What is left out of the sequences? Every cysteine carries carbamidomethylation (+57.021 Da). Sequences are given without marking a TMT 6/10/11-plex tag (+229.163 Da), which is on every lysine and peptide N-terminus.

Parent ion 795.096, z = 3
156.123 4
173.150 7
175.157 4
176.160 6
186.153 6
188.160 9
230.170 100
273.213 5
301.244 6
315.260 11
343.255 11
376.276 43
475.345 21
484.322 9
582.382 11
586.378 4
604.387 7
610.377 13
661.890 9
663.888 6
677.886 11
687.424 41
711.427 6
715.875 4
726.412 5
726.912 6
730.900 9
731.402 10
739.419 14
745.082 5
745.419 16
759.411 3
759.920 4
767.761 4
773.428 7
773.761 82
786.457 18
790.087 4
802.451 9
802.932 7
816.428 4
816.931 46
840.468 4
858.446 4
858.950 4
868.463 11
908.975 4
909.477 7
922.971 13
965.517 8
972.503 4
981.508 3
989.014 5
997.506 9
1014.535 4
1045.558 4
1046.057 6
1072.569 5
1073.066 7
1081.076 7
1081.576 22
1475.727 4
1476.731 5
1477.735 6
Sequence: ID[Dehydrated]VAEEEKYDM[Oxidation]EVK
Reliability: 90%
Other candidates: none
Mods: dehydration on D2 and oxidation on M11
Calculated mass: 2382.2597 Da
Intensity explained: 65%
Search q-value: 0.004
Measured neutral mass: 2382.266 Da
Residues whose order the peaks leave open: none
Fragment matches:
* 376.276 = y1+
* 475.345 = y2+
* 604.387 = y3+
* 922.971 = y11++
* 972.503 = y12++
* 343.255 = b1+
* 610.377 = b4+
* 739.419 = b5+
* 868.463 = b6+
* 997.506 = b7+
* 677.886 = b8++
* 759.411 = b9++
* 816.931 = b10++
* 586.378 = y3-H2O+
* 687.424 = y4-CH4SO+
* 802.451 = y5-CH4SO+
* 965.517 = y6-CH4SO+
* 315.260 = a1+
* 582.382 = a4+
* 711.427 = a5+
* 840.468 = a6+
* 773.761 = parent-CH4SO+++
* 230.170 = whole tag
* 759.920 = b9++ 13C

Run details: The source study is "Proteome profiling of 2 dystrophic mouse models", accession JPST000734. Sample source (organism): Mus musculus. Proteome profiling of tibialis anterior muscle from wild-type C57BL/6 mice and two dystrophin-deficient Duchenne muscular dystrophy models (mdx and mdx52) at three ages, with three mice per group. Each age was analysed as one TMT10 set containing all three genotypes, then fractionated by peptide isoelectric focusing. Conditions of this sample: strain: C57BL/6 background; material: tibialis anterior muscle; health: mixed: healthy and Duchenne muscular dystrophy models; multiplexed genotypes: wild type, mdx, mdx52 (3 mice each); fraction: IEF fraction 37. Digestion enzyme: trypsin. The spectra come from Q Exactive, and fragmentation was by HCD.